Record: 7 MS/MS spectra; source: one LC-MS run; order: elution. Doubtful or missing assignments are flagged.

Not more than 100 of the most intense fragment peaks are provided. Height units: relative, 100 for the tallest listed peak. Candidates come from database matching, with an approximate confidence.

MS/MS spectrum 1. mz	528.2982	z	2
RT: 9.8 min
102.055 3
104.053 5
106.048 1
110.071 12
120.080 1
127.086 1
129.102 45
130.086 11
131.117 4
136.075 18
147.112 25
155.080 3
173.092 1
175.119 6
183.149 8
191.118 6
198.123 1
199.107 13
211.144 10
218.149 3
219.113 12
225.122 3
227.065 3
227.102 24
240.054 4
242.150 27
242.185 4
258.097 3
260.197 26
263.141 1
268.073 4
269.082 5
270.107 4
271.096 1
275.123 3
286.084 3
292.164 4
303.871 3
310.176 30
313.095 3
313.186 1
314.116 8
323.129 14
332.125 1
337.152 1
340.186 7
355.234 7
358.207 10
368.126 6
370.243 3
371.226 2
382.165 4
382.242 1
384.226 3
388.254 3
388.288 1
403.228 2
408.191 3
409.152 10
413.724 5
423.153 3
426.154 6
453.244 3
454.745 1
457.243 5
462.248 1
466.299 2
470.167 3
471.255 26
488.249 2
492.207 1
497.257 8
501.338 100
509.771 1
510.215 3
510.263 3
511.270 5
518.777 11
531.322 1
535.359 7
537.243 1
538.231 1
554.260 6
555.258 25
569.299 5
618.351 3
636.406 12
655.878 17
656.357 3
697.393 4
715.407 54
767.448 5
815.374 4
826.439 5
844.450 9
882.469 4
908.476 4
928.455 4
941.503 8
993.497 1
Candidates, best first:
- LPEPSKNAAK at M+1 [near certain]
Ions assigned: 715.407 [y7+] | 129.102 [y1-H2O+] | 471.255 [y9++] | 147.112 [y1+] | 130.086 [y1-NH3+] | 211.144 [b2+] | 358.207 [y7++] | 844.450 [y8+] | 183.149 [a2+] | 941.503 [y9+] | 340.186 [b3+] | 413.724 [y8-H2O++] | 569.299 [internal PSKNAA] | 826.439 [y8-H2O+] | 697.393 [y7-H2O+] | 908.476 [b9+] | 102.055 [imm E] | 218.149 [y2+] | 618.351 [y6+] | 403.228 [y4+] | 454.745 [b9++] | 531.322 [y5+] | 462.248 [y9-H2O++] | 313.186 [internal PSK]

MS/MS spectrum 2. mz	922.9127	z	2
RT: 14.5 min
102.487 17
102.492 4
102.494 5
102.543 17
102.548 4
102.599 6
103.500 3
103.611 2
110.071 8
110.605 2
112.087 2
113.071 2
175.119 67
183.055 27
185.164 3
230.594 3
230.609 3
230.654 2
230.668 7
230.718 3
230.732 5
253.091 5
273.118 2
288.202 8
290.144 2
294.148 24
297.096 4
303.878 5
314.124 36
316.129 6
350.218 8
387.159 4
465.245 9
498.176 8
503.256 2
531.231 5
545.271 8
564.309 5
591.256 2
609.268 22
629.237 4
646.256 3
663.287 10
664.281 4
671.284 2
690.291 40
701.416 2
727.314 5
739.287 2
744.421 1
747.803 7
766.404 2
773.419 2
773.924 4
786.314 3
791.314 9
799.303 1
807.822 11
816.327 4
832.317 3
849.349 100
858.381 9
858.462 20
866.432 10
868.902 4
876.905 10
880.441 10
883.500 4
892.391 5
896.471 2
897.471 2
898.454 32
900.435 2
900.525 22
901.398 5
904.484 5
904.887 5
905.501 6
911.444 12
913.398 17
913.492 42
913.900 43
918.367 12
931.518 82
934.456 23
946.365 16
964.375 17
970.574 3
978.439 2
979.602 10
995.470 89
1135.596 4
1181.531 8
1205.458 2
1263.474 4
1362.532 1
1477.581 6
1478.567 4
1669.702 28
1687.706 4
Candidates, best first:
- VIHDVC[Carbamidomethyl]RN[Deamidated]GEC[Carbamidomethyl]VNDR at M+1 [very likely]
Ions assigned: 849.349 [y7+] | 995.470 [b8+] | 175.119 [y1+] | 913.900 [parent-NH3++] | 690.291 [y11++] | 1669.702 [b14+] | 913.398 [parent-H2O++] | 964.375 [y8+] | 946.365 [y8-H2O+] | 807.822 [y13-NH3++] | 880.441 [b7+] | 663.287 [y5+] | 465.245 [b4+] | 350.218 [b3+] | 110.071 [imm H] | 1181.531 [b10+] | 747.803 [y12++] | 1477.581 [y12-NH3+] | 531.231 [internal DVC[Carbamidomethyl]R] | 253.091 [internal HD] | 564.309 [b5+] | 387.159 [y3-NH3+] | 1263.474 [y10-NH3+] | 816.327 [y13++] | 832.317 [y7-NH3+] | 646.256 [y5-NH3+] | 185.164 [a2+] | 978.439 [b8-NH3+] | 671.284 [b11++] | 503.256 [y4+] | 112.087 [imm R-NH3] | 273.118 [y2-NH3+] | 290.144 [y2+] | 739.287 [y12-NH3++] | 1362.532 [y11-NH3+]

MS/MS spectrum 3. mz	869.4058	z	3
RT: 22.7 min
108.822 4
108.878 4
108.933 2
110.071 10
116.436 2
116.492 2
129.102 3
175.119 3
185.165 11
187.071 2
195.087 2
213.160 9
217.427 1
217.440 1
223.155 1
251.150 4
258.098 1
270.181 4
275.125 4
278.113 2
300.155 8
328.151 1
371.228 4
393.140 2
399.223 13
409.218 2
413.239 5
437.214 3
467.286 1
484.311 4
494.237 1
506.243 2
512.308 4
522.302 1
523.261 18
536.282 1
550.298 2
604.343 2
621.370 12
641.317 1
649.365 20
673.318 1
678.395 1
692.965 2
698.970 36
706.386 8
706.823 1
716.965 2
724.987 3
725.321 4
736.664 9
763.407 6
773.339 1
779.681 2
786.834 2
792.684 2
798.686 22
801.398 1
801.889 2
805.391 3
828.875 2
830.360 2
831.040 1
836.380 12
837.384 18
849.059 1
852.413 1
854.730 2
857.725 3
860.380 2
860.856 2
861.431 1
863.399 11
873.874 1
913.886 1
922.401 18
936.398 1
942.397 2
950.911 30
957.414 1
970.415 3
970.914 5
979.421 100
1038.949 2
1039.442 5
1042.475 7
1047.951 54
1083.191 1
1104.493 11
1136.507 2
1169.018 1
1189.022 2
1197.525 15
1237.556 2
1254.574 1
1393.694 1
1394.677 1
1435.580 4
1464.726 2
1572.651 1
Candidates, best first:
- VLGQ[Deamidated]LHGGPSSC[Carbamidomethyl]SATGTNRSDQYGR [near certain]
Ions assigned: 979.421 [y19++] | 1047.951 [y20++] | 950.911 [y18++] | 798.686 [y23+++] | 649.365 [b6+] | 922.401 [y17++] | 523.261 [y4+] | 1197.525 [y23++] | 399.223 [b4+] | 621.370 [a6+] | 836.380 [y24+++] | 1104.493 [y21++] | 863.399 [b18++] | 185.165 [a2+] | 110.071 [imm H] | 213.160 [b2+] | 300.155 [internal LGQ[Deamidated]] | 706.386 [b7+] | 1042.475 [b21++] | 763.407 [b8+] | 970.914 [y19-NH3++] | 1039.442 [y20-NH3++] | 413.239 [internal LGQ[Deamidated]L] | 725.321 [y6+] | 270.181 [b3+] | 251.150 [internal LH] | 371.228 [a4+] | 512.308 [b5+] | 484.311 [a5+] | 970.415 [y19-H2O++] | 175.119 [y1+] | 437.214 [internal GQ[Deamidated]LH] | 1136.507 [y10-NH3+] | 779.681 [y22+++] | 195.087 [internal HG] | 830.360 [y15++] | 1189.022 [y23-NH3++] | 942.397 [y18-NH3++] | 1038.949 [y20-H2O++] | 1237.556 [y11-NH3+] | 187.071 [internal GQ[Deamidated]] | 1169.018 [y22++] | 706.823 [y13++] | 223.155 [internal LH-CO] | 1254.574 [y11+] | 678.395 [a7+] | 913.886 [y17-NH3++] | 873.874 [y16++]

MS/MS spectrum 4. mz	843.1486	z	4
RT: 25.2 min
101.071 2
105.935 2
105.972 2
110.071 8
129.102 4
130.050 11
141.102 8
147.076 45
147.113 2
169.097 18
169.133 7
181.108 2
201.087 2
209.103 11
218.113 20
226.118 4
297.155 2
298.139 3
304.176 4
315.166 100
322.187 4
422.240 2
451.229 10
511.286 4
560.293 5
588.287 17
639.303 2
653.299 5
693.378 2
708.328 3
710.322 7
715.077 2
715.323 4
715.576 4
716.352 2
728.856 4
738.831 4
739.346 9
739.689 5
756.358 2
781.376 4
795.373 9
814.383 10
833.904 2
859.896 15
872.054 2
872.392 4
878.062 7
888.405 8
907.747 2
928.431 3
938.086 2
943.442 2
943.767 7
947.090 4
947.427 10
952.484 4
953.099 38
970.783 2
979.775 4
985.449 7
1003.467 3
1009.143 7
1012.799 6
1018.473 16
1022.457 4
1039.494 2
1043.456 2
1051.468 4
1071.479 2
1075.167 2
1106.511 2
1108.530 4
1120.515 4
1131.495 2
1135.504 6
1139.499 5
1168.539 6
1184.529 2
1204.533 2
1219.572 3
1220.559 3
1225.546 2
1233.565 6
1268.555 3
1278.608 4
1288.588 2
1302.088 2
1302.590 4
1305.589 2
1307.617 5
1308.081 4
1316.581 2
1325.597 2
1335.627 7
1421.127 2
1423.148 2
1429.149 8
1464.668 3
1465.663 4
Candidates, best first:
- HALEHPEPGAEHNGLEGPNDSGRETPQPVPAQ at M+2 [near certain]
Ions assigned: 315.166 [y3+] | 147.076 [y1+] | 953.099 [b27+++] | 218.113 [y2+] | 169.097 [internal PA] | 588.287 [b5+] | 1018.473 [b29+++] | 859.896 [b16++] | 209.103 [b2+] | 130.050 [y1-NH3+] | 814.383 [b7+] | 451.229 [b4+] | 795.373 [b15++] | 141.102 [internal PA-CO] | 888.405 [b17++] | 110.071 [imm H] | 1429.149 [b27++] | 710.322 [b13++] | 985.449 [b28+++] | 878.062 [b25+++] | 1168.539 [b11+] | 560.293 [a5+] | 653.299 [b12++] | 1051.468 [b20++] | 511.286 [y5+] | 226.118 [b4++] | 738.831 [b14++] | 322.187 [b3+] | 1308.081 [b25-NH3++] | 304.176 [b3-H2O+] | 298.139 [y3-NH3+] | 1220.559 [y24-NH3++] | 181.108 [a2+] | 297.155 [y3-H2O+] | 1316.581 [b25++] | 101.071 [imm Q] | 201.087 [y2-NH3+] | 422.240 [internal PQPV] | 1039.494 [b10+] | 1305.589 [b12+]

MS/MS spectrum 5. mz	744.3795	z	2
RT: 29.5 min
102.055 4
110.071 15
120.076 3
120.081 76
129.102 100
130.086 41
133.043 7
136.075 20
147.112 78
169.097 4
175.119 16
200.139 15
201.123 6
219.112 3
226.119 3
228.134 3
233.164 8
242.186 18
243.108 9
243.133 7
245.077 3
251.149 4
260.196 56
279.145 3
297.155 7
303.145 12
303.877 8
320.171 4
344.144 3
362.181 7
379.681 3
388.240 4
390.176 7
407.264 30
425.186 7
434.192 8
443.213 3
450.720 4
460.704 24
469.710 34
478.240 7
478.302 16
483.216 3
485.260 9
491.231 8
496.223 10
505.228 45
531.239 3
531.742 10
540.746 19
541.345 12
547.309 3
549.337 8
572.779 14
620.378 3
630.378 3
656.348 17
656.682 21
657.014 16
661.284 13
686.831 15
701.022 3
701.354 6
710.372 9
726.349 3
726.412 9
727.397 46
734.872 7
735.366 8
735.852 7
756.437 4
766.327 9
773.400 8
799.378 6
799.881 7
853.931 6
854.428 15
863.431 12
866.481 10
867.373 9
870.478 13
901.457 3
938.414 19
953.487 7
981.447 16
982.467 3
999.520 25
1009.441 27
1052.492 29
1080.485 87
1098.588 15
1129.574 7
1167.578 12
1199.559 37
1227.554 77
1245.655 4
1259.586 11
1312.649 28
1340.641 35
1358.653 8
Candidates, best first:
- YRSAGAC[Carbamidomethyl]TAAAFLK at M+1 [near certain]
Ions assigned: 129.102 [y1-H2O+] | 1080.485 [b11+] | 147.112 [y1+] | 1227.554 [b12+] | 120.081 [imm F] | 260.196 [y2+] | 505.228 [b10++] | 130.086 [y1-NH3+] | 1199.559 [a12+] | 1340.641 [b13+] | 469.710 [b9++] | 407.264 [y3+] | 1052.492 [a11+] | 1312.649 [a13+] | 1009.441 [b10+] | 460.704 [b9-H2O++] | 136.075 [imm Y] | 938.414 [b9+] | 540.746 [b11++] | 242.186 [y2-H2O+] | 478.302 [y4+] | 303.145 [b2-NH3+] | 1167.578 [y12+] | 531.742 [b11-H2O++] | 496.223 [b10-H2O++] | 766.327 [b7+] | 867.373 [b8+] | 434.192 [b8++] | 549.337 [y5+] | 735.366 [parent-NH3++] | 390.176 [b3-NH3+] | 478.240 [b4+] | 425.186 [b8-H2O++] | 734.872 [parent-H2O++] | 133.043 [imm C(cam)] | 320.171 [b2+] | 219.112 [internal AF] | 620.378 [y6+]

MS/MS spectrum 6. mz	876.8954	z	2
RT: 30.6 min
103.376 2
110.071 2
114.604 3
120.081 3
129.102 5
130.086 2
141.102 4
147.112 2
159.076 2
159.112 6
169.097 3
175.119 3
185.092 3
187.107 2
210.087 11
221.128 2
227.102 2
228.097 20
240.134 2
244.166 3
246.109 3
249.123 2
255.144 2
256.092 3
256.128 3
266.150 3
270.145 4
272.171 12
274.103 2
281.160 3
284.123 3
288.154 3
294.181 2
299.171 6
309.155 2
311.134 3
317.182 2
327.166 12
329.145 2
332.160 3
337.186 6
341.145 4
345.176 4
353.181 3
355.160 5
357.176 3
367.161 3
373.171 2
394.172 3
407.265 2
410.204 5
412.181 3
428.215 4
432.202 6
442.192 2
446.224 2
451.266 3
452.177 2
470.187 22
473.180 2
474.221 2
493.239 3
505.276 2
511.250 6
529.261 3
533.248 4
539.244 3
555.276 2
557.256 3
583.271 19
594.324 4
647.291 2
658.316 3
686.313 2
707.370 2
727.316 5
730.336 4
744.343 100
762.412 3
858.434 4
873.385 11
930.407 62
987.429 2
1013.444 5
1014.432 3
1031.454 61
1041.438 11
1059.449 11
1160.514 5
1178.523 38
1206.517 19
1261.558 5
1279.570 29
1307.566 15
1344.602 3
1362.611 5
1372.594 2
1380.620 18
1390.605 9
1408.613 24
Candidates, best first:
- ASSVTT[Formyl]FTGEPNTC[Carbamidomethyl]PR [toss-up]
- ASSVT[Formyl]TFTGEPNTC[Carbamidomethyl]PR [long shot]
- ASS[Formyl]VTTFTGEPNTC[Carbamidomethyl]PR [long shot]
Positional isomers that this scan does not fully resolve.
Ions assigned for the leading candidate: 744.343 [y6+] | 930.407 [y8+] | 1031.454 [y9+] | 1178.523 [y10+] | 1408.613 [y12+] | 228.097 [b3-H2O+] | 1307.566 [y11+] | 272.171 [y2+] | 327.166 [b4-H2O+] | 873.385 [y7+] | 1390.605 [y12-H2O+] | 159.112 [internal SV-CO] | 432.202 [y3+] | 1013.444 [y9-H2O+] | 727.316 [y6-NH3+] | 1160.514 [y10-H2O+] | 345.176 [b4+] | 533.248 [y4+] | 428.215 [b5-H2O+] | 270.145 [internal SVT-H2O] | 341.145 [internal EPN] | 169.097 [internal SV-H2O] | 120.081 [imm F] | 246.109 [b3+] | 557.256 [b6-H2O+] | 1014.432 [y9-NH3+] | 284.123 [internal GEP] | 288.154 [internal SVT] | 175.119 [y1+] | 159.076 [b2+] | 442.192 [internal EPNT] | 227.102 [internal EP] | 473.180 [internal PNTC[Carbamidomethyl]] | 221.128 [internal FT-CO] | 249.123 [internal FT] | 317.182 [a4+] | 446.224 [b5+] | 187.107 [internal SV] | 255.144 [y2-NH3+] | 647.291 [y5+]

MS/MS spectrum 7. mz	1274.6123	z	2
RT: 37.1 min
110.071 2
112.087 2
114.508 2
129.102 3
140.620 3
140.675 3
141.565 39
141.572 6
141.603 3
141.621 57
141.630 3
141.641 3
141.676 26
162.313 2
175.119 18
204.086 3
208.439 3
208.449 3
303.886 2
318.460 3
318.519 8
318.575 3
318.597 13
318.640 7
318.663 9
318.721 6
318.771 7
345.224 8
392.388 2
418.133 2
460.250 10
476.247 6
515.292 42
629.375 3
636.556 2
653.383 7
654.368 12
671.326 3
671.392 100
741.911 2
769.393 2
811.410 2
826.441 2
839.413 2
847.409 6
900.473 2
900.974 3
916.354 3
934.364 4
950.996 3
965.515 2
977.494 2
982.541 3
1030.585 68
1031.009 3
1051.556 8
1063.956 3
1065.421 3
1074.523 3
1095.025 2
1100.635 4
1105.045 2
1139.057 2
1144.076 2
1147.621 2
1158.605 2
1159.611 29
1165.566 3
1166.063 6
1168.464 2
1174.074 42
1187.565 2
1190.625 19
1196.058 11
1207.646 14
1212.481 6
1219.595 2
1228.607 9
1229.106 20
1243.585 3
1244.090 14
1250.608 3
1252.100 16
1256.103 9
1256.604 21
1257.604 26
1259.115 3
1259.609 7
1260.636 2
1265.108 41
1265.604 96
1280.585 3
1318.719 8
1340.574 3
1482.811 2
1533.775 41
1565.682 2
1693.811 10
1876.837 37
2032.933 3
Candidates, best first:
- AEAQSC[Carbamidomethyl]TWMFKPQPVDRPVGSR at M+1 [near certain]
Ions assigned: 671.392 [y6+] | 1265.604 [parent-NH3++] | 515.292 [y5+] | 1174.074 [y20++] | 1265.108 [parent-H2O++] | 1876.837 [b16+] | 1190.625 [y11-NH3+] | 175.119 [y1+] | 1207.646 [y11+] | 654.368 [y6-NH3+] | 1318.719 [y12-NH3+] | 653.383 [y6-H2O+] | 1212.481 [b10+] | 1166.063 [y20-NH3++ M+1] | 934.364 [b8+] | 1074.523 [y18++] | 1031.009 [y17++] | 950.996 [y16++] | 982.541 [y9+] | 1340.574 [b11+] | 916.354 [b8-H2O+] | 1165.566 [y20-NH3++] | 2032.933 [b17+] | 1065.421 [b9+] | 900.974 [y15++ M+1] | 112.087 [imm R-NH3] | 741.911 [y13++] | 1565.682 [b13+] | 1482.811 [y13+] | 965.515 [y9-NH3+] | 769.393 [y7-NH3+] | 900.473 [y15++]

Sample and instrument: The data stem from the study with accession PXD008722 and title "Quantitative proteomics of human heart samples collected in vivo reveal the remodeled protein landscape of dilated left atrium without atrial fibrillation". The material is from Homo sapiens. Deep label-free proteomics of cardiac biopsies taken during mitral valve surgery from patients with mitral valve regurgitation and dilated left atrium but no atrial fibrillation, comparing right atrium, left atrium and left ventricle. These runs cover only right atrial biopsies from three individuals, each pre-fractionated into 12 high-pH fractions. Peptides were generated by digestion with trypsin. Which instrument and fragmentation? Q Exactive and HCD.